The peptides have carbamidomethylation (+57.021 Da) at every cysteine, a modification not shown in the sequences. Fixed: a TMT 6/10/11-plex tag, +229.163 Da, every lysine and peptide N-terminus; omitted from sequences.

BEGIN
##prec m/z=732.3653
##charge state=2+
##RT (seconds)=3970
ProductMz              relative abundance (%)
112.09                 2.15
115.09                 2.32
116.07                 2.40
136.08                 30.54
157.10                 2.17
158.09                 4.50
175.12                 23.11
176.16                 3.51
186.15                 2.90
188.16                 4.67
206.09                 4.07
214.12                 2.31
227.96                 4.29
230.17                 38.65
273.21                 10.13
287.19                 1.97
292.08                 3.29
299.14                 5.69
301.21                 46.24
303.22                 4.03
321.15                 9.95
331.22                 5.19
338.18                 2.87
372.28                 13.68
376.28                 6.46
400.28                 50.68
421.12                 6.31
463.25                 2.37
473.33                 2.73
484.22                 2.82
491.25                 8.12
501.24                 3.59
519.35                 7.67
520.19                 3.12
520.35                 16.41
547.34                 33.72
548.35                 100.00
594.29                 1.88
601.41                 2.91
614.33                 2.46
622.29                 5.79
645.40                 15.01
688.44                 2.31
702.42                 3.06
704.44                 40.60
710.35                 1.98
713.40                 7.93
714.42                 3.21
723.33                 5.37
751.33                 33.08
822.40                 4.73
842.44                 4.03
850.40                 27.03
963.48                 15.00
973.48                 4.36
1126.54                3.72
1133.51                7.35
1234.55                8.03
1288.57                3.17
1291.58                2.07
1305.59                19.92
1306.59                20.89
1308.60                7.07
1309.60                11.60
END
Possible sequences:
1. TCMEVLYYR (almost certain, 99%)
Chemical formula: C62[13C]4H103N14[15N]O18S2; Theoretical neutral mass: 1462.7151 Da; Error: +0.6 ppm; Share of listed intensity explained: 37%; Species: Drosophila melanogaster; Residues the ladder does not order: none
What each peak is:
- whole tag, 230.17
- b(4), 751.33
- immonium Y, 136.08
- b(5), 850.40
- y(1), 175.12
- b(6), 963.48
- y(2)-17, 321.15
- b(2), 491.25
- y(5), 713.40
- y(8), 1133.51
- internal CME, 421.12
- b(3), 622.29
- a(4), 723.33
- b(1), 331.22
- a(5), 822.40
- y(1)-17, 158.09
- y(7), 973.48
- a(1), 303.22
- y(6), 842.44
- b(7), 1126.54
- y(3), 501.24
- internal CMEV, 520.19
- y(2), 338.18
- y(3)-17, 484.22
- y(4), 614.33
- a(2), 463.25
- immonium R-17, 112.09
- a(3), 594.29

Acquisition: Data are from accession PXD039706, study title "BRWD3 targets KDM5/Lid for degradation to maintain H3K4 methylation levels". Sample organism: Drosophila melanogaster. Sample conditions: material: embryos; time: 18-24 h after egg laying; extract: anti-HA immunoprecipitation; mixed conditions: BRWD3-HA IP and Oregon-R control IP, 3 replicates each. The sample was digested using trypsin. Spectra from Orbitrap Fusion, fragmentation method HCD.